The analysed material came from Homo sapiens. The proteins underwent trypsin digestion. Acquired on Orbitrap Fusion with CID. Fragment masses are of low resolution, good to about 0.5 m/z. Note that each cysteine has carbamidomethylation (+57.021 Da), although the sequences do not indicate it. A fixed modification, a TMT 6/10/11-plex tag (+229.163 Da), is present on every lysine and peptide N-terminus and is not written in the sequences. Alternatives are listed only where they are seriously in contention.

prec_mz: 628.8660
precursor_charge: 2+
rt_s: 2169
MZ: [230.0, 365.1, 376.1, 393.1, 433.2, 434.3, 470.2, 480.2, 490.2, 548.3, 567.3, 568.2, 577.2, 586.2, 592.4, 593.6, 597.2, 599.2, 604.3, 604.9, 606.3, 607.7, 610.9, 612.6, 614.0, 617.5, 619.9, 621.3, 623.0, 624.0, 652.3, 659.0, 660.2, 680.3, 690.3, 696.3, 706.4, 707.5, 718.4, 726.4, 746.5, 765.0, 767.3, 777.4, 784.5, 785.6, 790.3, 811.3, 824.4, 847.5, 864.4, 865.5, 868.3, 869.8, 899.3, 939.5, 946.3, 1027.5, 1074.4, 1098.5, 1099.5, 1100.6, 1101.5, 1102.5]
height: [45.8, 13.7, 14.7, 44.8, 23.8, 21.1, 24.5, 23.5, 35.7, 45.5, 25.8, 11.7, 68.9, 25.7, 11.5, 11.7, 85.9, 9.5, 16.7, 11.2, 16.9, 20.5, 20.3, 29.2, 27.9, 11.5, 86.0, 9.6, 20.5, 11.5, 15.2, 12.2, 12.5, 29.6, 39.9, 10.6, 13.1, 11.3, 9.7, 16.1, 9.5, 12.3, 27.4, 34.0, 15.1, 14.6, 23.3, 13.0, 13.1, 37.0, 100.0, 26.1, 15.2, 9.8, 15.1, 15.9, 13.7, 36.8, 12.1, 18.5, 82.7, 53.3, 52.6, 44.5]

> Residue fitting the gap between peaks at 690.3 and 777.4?
Gap 87.1: serine (S), residue mass 87.0.

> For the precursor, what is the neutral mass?
1255.717 Da, calculated as (m/z − 1.00728) × 2.

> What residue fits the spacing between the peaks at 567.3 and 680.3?
Spacing 113.0 -> leucine or isoleucine (L/I), residue mass 113.1.

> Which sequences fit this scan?
YSSLSGGK (secure, 99%)

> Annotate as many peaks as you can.
365.1 is a1, 376.1 is y1, 393.1 is b1, 433.2 is y2, 480.2 is b2, 490.2 is y3, 567.3 is b3, 568.2 is b3 isotope, 577.2 is y4, 619.9 is precursor-H2O++, 652.3 is a4, 680.3 is b4, 690.3 is y5, 767.3 is b5, 777.4 is y6, 824.4 is b6, 864.4 is y7, 865.5 is y7 isotope

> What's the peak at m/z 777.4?
You are looking at y6 at m/z 777.4, which corresponds to the last 6 residues (SLSGGK), charge 1+.